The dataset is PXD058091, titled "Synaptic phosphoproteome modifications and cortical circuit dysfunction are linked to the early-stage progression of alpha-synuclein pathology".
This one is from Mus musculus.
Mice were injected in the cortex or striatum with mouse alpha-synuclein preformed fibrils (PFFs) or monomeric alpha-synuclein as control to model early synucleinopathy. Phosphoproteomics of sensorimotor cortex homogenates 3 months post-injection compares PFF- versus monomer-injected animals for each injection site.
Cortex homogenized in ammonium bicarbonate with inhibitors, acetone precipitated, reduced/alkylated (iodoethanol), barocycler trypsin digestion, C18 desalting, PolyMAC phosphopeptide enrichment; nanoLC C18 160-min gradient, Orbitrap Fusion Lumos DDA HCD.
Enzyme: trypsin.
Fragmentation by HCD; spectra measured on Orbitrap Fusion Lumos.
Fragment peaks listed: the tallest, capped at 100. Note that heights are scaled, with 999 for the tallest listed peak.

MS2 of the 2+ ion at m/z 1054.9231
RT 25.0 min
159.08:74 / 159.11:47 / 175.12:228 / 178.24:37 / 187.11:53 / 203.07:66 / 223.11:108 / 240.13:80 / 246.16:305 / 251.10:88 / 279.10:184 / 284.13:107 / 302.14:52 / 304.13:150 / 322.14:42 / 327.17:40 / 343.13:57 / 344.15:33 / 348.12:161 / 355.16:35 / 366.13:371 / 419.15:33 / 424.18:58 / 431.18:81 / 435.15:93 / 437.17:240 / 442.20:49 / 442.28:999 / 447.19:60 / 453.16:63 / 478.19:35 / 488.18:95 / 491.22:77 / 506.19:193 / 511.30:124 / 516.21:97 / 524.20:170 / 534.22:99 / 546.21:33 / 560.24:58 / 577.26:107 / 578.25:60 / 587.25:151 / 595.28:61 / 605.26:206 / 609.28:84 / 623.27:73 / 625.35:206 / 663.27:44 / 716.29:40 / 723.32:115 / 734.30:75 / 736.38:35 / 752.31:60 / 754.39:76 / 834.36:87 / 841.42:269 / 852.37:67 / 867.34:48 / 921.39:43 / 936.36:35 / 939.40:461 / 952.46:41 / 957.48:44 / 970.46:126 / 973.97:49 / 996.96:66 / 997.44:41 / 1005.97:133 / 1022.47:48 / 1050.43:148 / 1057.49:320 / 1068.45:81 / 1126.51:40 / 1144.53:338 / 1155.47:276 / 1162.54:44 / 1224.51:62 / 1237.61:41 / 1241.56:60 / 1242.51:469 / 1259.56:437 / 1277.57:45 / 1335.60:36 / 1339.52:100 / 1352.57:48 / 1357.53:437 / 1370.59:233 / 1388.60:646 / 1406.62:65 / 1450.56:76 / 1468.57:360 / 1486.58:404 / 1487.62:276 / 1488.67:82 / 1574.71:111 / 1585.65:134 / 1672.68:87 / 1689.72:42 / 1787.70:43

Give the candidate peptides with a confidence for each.
ASYDSVEDSSESENS(ph)PVAR
ID confidence: 0.99
Also possible: -

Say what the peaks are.
159.08: b2 | 159.11: internal SV-CO | 175.12: y1 | 187.11: internal SV | 203.07: internal DS | 223.11: internal SY-CO | 246.16: y2 | 251.10: internal SY | 279.10: internal YD | 284.13: internal DSV-H2O | 302.14: internal DSV | 304.13: b3-H2O | 322.14: b3 | 344.15: internal VED | 348.12: internal SYD-H2O | 366.13: internal SYD | 431.18: internal DSVE | 437.17: b4 | 442.28: y4 | 453.16: internal SYDS | 506.19: b5-H2O | 511.30: y5-H3PO4 | 524.20: b5 | 595.28: a6 | 605.26: b6-H2O | 609.28: y5 | 623.27: b6 | 625.35: y6-H3PO4 | 723.32: y6 | 734.30: b7-H2O | 752.31: b7 | 754.39: y7-H3PO4 | 834.36: y7-H2O | 841.42: y8-H3PO4 | 852.37: y7 | 867.34: b8 | 921.39: y8-H2O | 936.36: b9-H2O | 939.40: y8 | 970.46: y9-H3PO4 | 1050.43: y9-H2O | 1057.49: y10-H3PO4 | 1068.45: y9 | 1144.53: y11-H3PO4 | 1155.47: y10 | 1224.51: y11-H2O | 1242.51: y11 | 1259.56: y12-H3PO4 | 1339.52: y12-H2O | 1357.53: y12 | 1388.60: y13-H3PO4 | 1468.57: y13-H2O | 1486.58: y13 | 1574.71: y15-H3PO4 | 1585.65: y14 | 1672.68: y15 | 1689.72: y16-H3PO4 | 1787.70: y16

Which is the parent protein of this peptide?
Protein piccolo (Pclo, Q9QYX7), residues 1443 to 1461.